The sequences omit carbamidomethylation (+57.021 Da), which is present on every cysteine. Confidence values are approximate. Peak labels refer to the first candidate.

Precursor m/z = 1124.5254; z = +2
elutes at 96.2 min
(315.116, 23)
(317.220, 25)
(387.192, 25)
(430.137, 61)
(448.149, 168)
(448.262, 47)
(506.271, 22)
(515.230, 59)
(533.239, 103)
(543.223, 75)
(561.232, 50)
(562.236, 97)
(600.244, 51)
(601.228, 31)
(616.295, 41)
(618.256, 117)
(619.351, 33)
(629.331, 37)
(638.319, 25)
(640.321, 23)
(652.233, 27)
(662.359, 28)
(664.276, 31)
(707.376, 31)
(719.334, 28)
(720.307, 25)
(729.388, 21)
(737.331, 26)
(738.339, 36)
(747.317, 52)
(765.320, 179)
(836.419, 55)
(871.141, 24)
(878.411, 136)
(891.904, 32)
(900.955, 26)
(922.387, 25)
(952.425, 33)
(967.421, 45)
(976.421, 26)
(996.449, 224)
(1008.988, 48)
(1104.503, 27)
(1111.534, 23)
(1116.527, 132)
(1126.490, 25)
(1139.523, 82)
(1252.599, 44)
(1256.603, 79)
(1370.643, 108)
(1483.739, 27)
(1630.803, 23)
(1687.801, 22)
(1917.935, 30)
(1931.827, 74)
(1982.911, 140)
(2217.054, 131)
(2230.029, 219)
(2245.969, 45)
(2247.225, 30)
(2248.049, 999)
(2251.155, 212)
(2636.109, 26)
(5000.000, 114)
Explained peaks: 315.116: b3-H2O, 317.220: y3, 430.137: b4-H2O, 448.149: b4, 448.262: y4, 533.239: a5, 543.223: b5-H2O, 561.232: b5, 600.244: b6-H2O, 618.256: b6, 707.376: y7, 737.331: a7, 747.317: b7-H2O, 765.320: b7, 836.419: y8, 878.411: b8, 900.955: y16 2+, 996.449: y9, 1008.988: y18 2+, 1139.523: b10, 1252.599: b11, 1256.603: y11, 1370.643: y12, 1483.739: y13, 1630.803: y14, 1687.801: y15, 1931.827: b17, 2248.049: parent
Rank 1: CATDLGFLNFICESTAMAVK
How sure: 99%
Other candidates: -
PTMs: only the fixed ones
Chemical formula: C97H154N24O31S3
Calculated mass: 2247.0374 Da
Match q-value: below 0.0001

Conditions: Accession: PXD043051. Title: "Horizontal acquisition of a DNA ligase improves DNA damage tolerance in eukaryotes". The origin of the sample is Adineta vaga. Recorded for this sample: material: whole animal soluble protein extract. The peptides come from proteins digested with trypsin. Recorded on timsTOF Pro.